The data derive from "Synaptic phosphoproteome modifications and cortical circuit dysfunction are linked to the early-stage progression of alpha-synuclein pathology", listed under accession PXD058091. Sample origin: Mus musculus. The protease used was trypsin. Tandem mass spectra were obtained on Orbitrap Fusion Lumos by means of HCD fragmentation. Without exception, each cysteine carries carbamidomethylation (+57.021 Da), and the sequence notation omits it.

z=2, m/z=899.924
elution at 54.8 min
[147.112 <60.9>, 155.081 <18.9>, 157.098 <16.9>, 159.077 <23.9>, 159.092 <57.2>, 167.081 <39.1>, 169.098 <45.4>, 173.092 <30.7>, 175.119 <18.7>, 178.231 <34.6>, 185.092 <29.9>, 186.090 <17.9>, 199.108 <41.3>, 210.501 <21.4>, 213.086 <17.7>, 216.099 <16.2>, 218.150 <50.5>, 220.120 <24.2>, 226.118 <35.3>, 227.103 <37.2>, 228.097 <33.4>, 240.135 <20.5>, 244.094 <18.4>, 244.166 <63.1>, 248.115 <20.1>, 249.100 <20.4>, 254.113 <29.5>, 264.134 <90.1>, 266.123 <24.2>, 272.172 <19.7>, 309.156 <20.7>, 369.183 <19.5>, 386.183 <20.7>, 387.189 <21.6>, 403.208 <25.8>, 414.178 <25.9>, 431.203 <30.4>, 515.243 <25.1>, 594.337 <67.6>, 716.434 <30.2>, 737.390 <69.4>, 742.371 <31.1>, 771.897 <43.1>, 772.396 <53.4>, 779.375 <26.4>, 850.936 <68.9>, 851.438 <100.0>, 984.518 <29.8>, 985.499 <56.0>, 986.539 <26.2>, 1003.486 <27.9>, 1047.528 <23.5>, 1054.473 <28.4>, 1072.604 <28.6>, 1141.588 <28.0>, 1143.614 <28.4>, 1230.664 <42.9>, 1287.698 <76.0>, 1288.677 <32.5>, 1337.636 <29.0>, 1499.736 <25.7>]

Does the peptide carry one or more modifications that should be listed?
Yes. Reportable: phosphorylation on S3.

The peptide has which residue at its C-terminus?
K = lysine.

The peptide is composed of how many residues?
Residues: 16.

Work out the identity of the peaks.
y1	147.112
y2	218.150
y6	716.434
y9	1072.604
y10	1143.614
y11	1230.664
y12	1287.698
y13 2+	737.390
b2	159.077
y14-H3PO4 2+	771.897
b3-H3PO4	228.097
b4-H3PO4	414.178
b14-H3PO4 2+	742.371
precursor-H3PO4 2+	850.936
internal GSA	216.099
imm(W)	159.092
y14-H3PO4 2+ iso1	772.396
precursor-H3PO4 2+ iso1	851.438

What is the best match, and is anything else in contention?
SAS[Phospho]WGSADQLKEQIAK
Match probability: 0.95
Close rivals: n/a

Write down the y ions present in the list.
y1, y2, y6, y9, y10, y11, y12 and y13.

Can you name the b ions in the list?
b2.

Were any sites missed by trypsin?
Cleavage did not occur after K11; the total is 1.

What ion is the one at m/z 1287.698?
Identity of m/z 1287.698: y12 - the last 12 residues (GSADQLKEQIAK), charge 1+.